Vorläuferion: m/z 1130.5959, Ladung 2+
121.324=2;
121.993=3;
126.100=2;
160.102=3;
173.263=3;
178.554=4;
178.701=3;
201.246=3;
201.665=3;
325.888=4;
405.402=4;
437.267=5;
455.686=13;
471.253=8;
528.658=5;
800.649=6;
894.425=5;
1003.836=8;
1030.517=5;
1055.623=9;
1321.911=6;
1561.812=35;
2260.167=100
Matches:
  SLGNVIDPLDTIKDFGTDALR: 60%
Observed mass: 2259.177 Da
Labelled peaks: {"y14": 1561.81, "b5": 471.25, "y8": 894.43, "y19++": 1030.52}

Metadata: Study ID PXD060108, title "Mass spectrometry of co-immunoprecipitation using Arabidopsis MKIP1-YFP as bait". Sample source (organism): Arabidopsis thaliana. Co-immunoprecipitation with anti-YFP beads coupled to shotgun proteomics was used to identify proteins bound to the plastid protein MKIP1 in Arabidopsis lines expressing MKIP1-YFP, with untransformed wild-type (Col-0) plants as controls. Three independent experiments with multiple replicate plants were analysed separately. Conditions of this sample: strain: Col-0; extract: anti-YFP co-immunoprecipitate. Peptides were generated by digestion with trypsin. MS instrument: Q Exactive. The peak lists were processed by MaxQuant, which moves fragments of known charge to their 1+ m/z.